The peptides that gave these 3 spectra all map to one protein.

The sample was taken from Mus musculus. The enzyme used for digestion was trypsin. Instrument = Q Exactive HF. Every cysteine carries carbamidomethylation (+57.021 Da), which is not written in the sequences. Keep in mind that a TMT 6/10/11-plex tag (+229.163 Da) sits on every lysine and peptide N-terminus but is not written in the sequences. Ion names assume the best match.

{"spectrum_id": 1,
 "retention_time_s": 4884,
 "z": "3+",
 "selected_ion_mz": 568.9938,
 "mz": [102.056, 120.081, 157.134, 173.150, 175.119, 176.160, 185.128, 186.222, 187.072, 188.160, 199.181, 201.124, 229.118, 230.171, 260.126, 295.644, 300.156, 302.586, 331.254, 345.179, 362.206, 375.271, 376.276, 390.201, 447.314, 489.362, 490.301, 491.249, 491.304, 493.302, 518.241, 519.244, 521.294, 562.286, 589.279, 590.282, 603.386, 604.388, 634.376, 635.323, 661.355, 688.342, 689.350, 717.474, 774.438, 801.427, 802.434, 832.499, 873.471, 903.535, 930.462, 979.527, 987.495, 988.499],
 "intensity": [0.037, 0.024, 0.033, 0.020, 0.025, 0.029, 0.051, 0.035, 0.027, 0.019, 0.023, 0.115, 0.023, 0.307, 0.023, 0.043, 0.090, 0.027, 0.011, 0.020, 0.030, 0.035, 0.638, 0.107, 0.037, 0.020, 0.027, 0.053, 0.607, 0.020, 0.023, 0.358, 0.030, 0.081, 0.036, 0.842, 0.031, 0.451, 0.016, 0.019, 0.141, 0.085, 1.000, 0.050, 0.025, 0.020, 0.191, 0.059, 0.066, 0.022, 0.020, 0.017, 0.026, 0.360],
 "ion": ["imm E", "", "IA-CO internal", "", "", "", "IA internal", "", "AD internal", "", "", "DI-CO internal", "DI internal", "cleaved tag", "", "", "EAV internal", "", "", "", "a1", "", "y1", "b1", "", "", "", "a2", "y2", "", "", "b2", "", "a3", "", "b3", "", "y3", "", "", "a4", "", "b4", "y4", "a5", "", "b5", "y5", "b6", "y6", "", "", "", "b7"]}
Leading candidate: CEAVIADILDK
Confidence in the match: near certain
Other candidates: none in contention

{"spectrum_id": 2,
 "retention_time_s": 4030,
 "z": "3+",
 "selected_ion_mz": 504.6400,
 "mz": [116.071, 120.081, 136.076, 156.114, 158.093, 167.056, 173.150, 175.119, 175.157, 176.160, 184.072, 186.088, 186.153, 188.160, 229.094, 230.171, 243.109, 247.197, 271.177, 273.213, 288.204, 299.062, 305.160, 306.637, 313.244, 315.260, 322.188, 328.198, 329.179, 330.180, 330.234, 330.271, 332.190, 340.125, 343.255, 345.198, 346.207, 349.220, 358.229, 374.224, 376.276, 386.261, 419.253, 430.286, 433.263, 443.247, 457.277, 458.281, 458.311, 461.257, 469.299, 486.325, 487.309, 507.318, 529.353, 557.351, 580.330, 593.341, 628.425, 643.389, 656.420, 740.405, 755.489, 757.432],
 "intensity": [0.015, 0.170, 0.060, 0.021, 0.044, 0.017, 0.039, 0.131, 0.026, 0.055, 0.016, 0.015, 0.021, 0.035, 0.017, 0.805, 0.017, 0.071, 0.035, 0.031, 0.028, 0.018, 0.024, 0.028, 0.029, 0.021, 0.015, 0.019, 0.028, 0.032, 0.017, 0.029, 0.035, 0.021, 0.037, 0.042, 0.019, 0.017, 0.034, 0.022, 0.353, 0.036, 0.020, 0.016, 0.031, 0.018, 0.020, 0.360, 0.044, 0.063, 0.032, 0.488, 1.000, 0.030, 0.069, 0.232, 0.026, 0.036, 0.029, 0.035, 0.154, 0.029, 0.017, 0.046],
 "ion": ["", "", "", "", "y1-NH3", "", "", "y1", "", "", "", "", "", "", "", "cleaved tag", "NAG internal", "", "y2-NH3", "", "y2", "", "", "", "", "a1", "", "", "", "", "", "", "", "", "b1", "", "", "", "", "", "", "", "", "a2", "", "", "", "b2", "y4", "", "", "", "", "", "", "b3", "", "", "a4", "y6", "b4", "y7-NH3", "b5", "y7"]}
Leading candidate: IDVVVNNAGILR
Confidence in the match: very likely
Other candidates: none in contention

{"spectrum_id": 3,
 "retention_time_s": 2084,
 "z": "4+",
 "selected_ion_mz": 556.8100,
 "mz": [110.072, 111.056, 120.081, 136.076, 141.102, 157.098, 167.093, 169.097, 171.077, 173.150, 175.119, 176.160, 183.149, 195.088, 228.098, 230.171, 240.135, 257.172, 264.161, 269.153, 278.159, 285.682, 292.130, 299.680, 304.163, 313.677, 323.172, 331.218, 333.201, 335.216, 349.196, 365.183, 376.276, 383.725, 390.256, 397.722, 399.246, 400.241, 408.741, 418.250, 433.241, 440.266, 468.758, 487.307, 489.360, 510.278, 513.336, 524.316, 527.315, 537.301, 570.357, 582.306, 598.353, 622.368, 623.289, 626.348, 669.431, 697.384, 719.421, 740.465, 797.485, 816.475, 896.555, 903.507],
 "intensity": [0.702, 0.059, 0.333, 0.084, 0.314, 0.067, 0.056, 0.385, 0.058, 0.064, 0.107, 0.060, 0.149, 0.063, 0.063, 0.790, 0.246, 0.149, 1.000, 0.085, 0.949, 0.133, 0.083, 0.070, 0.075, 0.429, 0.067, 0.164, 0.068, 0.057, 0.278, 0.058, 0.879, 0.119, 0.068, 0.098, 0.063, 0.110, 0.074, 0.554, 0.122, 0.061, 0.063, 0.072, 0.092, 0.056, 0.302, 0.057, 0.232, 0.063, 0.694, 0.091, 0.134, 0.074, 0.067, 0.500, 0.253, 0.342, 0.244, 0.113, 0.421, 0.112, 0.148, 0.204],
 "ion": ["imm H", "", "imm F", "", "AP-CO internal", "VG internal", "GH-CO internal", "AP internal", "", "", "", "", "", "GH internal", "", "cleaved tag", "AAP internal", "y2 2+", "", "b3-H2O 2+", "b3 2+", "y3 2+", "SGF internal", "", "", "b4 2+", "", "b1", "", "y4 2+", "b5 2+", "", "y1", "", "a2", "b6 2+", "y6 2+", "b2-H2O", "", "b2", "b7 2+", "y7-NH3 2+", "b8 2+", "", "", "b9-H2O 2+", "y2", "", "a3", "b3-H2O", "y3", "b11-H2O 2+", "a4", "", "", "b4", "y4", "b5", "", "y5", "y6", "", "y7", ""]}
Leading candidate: TSHAAPAATSGFVGAVGHK
Confidence in the match: very likely
Other candidates: none in contention

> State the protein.
Peroxisomal multifunctional enzyme type 2 (Hsd17b4, P51660).

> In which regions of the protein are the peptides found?
IDVVVNNAGILR (93-104), TSHAAPAATSGFVGAVGHK (312-330), CEAVIADILDK (424-434).

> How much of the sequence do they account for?
In residues: 42 of 735, or 6%.